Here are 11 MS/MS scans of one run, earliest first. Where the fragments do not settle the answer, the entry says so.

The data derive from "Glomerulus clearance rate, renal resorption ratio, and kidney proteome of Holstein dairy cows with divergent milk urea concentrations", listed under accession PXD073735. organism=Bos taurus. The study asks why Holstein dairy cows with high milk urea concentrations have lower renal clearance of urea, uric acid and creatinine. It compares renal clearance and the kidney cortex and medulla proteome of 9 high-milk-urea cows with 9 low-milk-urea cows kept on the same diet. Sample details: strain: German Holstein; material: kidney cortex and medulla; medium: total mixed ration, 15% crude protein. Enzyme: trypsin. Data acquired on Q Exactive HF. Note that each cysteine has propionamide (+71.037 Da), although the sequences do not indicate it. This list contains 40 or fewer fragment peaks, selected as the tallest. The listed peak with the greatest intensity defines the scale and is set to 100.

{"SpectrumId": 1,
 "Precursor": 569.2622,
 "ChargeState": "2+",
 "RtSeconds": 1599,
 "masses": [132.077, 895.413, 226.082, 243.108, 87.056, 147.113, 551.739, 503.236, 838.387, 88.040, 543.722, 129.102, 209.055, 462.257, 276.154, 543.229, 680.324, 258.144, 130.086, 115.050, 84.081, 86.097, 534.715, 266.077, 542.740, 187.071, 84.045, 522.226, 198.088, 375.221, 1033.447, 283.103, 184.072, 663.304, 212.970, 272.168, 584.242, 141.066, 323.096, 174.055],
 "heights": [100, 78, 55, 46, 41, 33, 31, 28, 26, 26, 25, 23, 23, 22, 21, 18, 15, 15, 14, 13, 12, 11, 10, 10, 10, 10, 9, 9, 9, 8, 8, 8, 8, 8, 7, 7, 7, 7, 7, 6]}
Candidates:
1. NQGGTW[Dioxidation]SVEK [90%]
Explained intensity: 57%
Protein: Methanethiol oxidase (SELENBP1, Q2KJ32)
Fragment matches:
895.413,y8
226.082,b2-NH3
243.108,b2
87.056,a1
147.113,y1
503.236,y9-H2O++
838.387,y7
129.102,y1-H2O
462.257,y4
276.154,y2
680.324,y5
258.144,y2-H2O
130.086,y1-NH3
115.050,internal GG
84.081,imm. K-NH3
84.045,imm. E-H2O
375.221,y3
283.103,b3-NH3

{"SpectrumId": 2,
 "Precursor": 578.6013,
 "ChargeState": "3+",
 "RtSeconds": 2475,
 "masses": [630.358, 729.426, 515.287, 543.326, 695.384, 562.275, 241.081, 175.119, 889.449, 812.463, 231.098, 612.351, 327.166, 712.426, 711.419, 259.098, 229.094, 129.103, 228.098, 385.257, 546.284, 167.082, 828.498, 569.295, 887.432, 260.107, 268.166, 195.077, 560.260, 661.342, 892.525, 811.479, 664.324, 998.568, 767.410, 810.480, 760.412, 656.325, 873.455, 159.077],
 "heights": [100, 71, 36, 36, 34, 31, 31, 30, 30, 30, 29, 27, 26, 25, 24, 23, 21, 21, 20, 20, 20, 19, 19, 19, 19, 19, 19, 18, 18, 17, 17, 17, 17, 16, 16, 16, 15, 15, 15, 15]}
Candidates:
1. EEMQNNVEVVH[Oxidation]AYR [40%]
Fragment matches:
562.275,y4
241.081,b2-H2O
175.119,y1
889.449,y7
231.098,a2
661.342,y5
664.324,y11-NH3++
760.412,y6

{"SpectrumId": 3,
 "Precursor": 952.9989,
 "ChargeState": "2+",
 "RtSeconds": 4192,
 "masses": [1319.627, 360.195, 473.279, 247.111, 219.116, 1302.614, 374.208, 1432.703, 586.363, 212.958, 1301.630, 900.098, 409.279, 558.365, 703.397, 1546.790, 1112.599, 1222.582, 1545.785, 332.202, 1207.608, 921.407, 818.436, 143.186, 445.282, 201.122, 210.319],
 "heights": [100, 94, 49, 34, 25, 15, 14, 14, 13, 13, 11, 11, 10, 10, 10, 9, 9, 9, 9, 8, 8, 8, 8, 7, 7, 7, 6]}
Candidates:
1. M[Oxidation]VILLPSESTDLNTVEK [90%]
Explained intensity: 84%
Cleavage: one end was not made by the enzyme
Fragment matches:
1319.627,y12
360.195,b3
473.279,b4
247.111,b2
219.116,a2
1302.614,y12-NH3
1432.703,y13
586.363,b5
1301.630,y12-H2O
409.279,b4-CH4SO
558.365,a5
703.397,y6
1546.790,y14 M+1
1222.582,y11
1545.785,y14
332.202,a3
445.282,a4
201.122,internal TV

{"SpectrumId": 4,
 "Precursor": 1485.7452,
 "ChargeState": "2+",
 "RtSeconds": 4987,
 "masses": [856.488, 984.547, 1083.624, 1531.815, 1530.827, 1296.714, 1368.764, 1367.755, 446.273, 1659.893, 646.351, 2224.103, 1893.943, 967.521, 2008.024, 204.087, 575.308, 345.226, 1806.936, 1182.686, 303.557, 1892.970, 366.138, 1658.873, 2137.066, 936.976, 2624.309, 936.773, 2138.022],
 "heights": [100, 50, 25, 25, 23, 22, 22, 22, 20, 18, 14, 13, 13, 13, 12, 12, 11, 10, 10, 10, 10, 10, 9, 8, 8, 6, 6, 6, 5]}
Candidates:
1. YLLGNNASENSFQ[Deamidated]YANVVQPLAETGLR isolated at M+1 [45%]
2. YLLGNNASEN[Deamidated]SFQYANVVQPLAETGLR isolated at M+1 [30%]
3. YLLGNNASENSFQYANVVQPLAETGLR isolated at M+2 [10%]
Either deamidation, or the instrument picked a heavier isotope.
Protein: Acyl-CoA dehydrogenase family member 11 (ACAD11, Q0P5G8)
Fragment matches (best match):
856.488,y8
984.547,y9
1083.624,y10
1530.827,y14
1296.714,y12
1368.764,y13 M+1
1367.755,y13
446.273,y4
1659.893,y15
646.351,y6
2224.103,y20
1893.943,y17
967.521,y9-NH3
2008.024,y18
575.308,y5
345.226,y3
1806.936,y16
1182.686,y11
2137.066,y19

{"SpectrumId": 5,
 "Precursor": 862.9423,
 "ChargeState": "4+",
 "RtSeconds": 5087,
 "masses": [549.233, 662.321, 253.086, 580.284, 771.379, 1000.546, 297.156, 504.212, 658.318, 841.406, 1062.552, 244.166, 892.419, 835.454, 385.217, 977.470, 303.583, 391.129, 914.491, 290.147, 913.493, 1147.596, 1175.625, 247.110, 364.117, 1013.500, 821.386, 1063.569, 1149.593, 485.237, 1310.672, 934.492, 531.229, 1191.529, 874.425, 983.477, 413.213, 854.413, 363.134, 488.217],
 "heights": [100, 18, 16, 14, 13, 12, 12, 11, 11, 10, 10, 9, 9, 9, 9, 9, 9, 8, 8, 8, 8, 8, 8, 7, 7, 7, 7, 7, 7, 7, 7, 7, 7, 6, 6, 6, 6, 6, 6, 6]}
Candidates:
1. M[Oxidation]QDLPPIDLSLVNKDEEAIYFSGNSLGLQPK isolated at M+1 [85%]
Explained intensity: 24%
Protein: Kynureninase (KYNU, A0A3Q1MGN6)
Fragment matches:
1000.546,y10
504.212,b4
1062.552,b10-CH4SO
244.166,y2
977.470,b17++
391.129,b3
914.491,y9 M+1
913.493,y9
1147.596,y11
1175.625,b11-CH4SO
1310.672,y12
363.134,a3

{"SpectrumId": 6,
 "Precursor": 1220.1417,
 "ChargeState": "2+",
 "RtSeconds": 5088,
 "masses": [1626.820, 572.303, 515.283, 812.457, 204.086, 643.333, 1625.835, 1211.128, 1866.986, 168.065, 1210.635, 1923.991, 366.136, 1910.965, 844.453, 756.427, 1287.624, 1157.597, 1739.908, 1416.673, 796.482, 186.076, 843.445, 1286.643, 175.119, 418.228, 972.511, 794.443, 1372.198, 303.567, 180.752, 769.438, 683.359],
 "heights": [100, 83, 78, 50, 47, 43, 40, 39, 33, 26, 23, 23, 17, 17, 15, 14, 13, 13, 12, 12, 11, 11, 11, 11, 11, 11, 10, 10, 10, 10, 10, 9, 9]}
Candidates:
1. KLASQGNLPLEEWQ[Deamidated]SLAGPPSSK isolated at M+1 [65%]
2. KLASQGNLPLEEWQSLAGPPSSK isolated at M+2 [25%]
Either deamidation, or the instrument picked a heavier isotope.
Protein: Peroxisomal bifunctional enzyme (EHHADH, A0AAA9SND8)
Fragment matches (best match):
1626.820,y15
572.303,y6
515.283,y5
812.457,b8
643.333,y7
1211.128,precursor-NH3++
1866.986,b17
1210.635,precursor-H2O++
1923.991,b18
1910.965,y18
844.453,y9 M+1
756.427,y8
1287.624,y12
1739.908,y16
1416.673,y13
843.445,y9
418.228,y4
972.511,y10
794.443,b8-H2O

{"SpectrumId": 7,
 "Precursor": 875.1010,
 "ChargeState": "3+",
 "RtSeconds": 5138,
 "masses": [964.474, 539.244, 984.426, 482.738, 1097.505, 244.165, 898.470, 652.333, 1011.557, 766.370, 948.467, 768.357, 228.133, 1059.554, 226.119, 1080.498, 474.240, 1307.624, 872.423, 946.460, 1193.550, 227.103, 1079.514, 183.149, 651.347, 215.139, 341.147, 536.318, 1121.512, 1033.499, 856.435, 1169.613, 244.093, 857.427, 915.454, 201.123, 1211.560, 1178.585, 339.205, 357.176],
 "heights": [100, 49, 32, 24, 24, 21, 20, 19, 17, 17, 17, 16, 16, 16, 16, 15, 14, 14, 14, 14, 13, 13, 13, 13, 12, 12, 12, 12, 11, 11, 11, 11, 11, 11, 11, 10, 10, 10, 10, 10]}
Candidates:
1. FLTHTQGLLGTFNNDPTDDFTLR [40%]
Fragment matches:
964.474,y8
482.738,y8++
898.470,b8
1011.557,b9
766.370,y6
948.467,y17++
768.357,b7-NH3
946.460,y8-H2O
1193.550,y10
1079.514,y9
651.347,y5
215.139,internal LT
536.318,y4
1169.613,b11

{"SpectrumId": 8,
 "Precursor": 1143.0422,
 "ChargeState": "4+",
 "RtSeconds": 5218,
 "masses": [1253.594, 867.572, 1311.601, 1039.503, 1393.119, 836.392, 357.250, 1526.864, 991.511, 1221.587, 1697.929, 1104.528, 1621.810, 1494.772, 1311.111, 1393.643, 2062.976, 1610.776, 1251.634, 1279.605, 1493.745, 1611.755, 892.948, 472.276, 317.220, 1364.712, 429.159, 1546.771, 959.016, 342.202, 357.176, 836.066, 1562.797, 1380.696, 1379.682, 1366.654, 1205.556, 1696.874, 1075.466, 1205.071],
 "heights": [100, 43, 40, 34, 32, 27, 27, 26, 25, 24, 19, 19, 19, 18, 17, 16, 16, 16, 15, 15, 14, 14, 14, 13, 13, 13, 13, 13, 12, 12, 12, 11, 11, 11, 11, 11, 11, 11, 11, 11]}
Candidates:
1. IEVEQALAHPYLEQYYDPSDEPVAEAPFKFDM[Oxidation]ELDDLPK isolated at M+1 [90%]
Explained intensity: 54%
Protein: Mitogen-activated protein kinase 1 (MAPK1, P46196)
Fragment matches:
1253.594,y22++
1039.503,y18++
357.250,y3
991.511,b9
1221.587,y22-CH4SO++
1621.810,b14
1311.111,y23++
2062.976,b17
1610.776,y13
1251.634,b11
1493.745,b13
892.948,b15++
472.276,y4
1364.712,b12
429.159,internal PSDE
1546.771,y13-CH4SO
342.202,b3
357.176,internal VEQ
836.066,y22+++
1366.654,y11
1205.071,y21++

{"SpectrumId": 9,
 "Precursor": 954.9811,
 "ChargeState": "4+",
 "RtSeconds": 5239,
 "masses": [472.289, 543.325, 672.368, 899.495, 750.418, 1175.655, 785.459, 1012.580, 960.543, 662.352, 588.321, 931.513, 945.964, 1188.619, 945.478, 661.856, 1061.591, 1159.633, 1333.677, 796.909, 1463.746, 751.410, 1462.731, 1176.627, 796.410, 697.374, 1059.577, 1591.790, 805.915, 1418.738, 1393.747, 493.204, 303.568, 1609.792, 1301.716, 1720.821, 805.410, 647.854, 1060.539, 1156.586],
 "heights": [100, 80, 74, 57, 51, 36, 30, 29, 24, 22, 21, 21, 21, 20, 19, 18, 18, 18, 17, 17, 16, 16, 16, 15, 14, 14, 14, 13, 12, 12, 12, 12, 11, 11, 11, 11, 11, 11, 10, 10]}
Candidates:
1. LLVSHEAPLTGGFASEISSTVQ[Deamidated]EECFLNLEAPISR [60%]
2. LLVSHEAPLTGGFASEISSTVQEECFLNLEAPISR isolated at M+1 [30%]
Either deamidation, or the instrument picked a heavier isotope.
Protein: 2-oxoisovalerate dehydrogenase subunit beta, mitochondrial (BCKDHB, P21839)
Fragment matches (best match):
472.289,y4
543.325,y5
672.368,y6
899.495,y8
750.418,b7
1175.655,b12
785.459,y7
1012.580,y9
960.543,b9
662.352,b13++ M+1
588.321,b12++
661.856,b13++
1061.591,b10
1159.633,y10
1333.677,y11
796.909,b16-H2O++ M+1
1463.746,y12 M+1
1462.731,y12
796.410,b16-H2O++
697.374,b14++
1591.790,y13
805.915,b16++ M+1
1393.747,b14
1609.792,b16
1720.821,y14
805.410,b16++

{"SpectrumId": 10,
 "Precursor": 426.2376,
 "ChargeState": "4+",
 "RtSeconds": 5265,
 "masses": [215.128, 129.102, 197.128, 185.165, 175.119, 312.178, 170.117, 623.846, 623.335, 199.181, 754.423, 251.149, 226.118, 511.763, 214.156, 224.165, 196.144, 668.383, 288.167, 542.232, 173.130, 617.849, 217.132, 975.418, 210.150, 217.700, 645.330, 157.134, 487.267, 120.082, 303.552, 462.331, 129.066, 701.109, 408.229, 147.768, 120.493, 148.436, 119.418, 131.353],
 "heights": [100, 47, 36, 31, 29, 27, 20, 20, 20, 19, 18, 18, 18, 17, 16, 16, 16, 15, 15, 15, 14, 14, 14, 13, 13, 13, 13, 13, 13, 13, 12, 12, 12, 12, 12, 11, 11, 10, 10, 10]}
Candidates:
1. QLPQVLHMSELLHR isolated at M+1 [85%]
Explained intensity: 16%
Protein: SKI2 subunit of superkiller complex (SKIC2, A0ABI0P467)
Fragment matches:
175.119,y1
312.178,y2
754.423,y6
511.763,y8++
214.156,a2
487.267,y12+++

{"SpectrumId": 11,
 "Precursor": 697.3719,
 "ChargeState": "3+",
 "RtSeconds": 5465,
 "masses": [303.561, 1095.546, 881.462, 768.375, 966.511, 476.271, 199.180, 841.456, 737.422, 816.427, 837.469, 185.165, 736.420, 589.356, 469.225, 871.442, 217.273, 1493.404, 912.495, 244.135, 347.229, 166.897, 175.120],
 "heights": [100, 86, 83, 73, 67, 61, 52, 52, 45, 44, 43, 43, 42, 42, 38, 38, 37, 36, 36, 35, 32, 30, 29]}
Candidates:
1. APLEELDLLEETFLESLK isolated at M+1 [99%]
Explained intensity: 53%
Protein: Transmembrane and coiled-coil domains 4 (TMCO4, A0A3Q1MT57)
Fragment matches:
1095.546,y9
881.462,b8
768.375,b7
966.511,y8
476.271,y4
737.422,y6 M+1
837.469,y7
736.420,y6
589.356,y5
469.225,internal PLEE
347.229,y3